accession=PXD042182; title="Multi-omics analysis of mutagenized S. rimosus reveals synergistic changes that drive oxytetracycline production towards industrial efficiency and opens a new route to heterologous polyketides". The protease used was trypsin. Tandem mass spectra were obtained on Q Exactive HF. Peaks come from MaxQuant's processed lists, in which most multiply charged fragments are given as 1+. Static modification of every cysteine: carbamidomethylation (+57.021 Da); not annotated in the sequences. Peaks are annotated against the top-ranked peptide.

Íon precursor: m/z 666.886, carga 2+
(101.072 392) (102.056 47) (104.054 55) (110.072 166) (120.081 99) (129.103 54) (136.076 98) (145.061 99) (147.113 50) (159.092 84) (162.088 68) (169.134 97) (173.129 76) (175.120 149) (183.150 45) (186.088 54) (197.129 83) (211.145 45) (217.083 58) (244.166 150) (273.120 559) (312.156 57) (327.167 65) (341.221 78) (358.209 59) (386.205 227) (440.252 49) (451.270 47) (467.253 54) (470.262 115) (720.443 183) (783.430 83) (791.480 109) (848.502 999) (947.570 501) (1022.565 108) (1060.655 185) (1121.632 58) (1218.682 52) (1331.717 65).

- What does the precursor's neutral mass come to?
  Using (m/z − 1.00728) × 2, the mass is 1331.757 Da.

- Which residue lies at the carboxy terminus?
  Arginine, i.e. R.

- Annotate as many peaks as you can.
  175.120 [y1 +R]; 451.270 [y3 +LY]; 720.443 [y6 +GLV]; 791.480 [y7 +A]; 848.502 [y8 +G]; 947.570 [y9 +V]; 1060.655 [y10 +L]; 145.061 [b2 +SG]; 273.120 [b3 +Q]; 386.205 [b4 +L]; 358.209 [a4]; 186.088 [internal GQ]; 341.221 [internal QLV]; 101.072 [immonium Q]; 136.076 [immonium Y]

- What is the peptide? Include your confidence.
  1. SGQLVGAGLVLYR (prob. 0.99)

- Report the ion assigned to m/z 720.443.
  The peak at m/z 720.443 is y6: the last 6 residues (GLVLYR), charge 1+.

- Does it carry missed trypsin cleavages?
  There are none.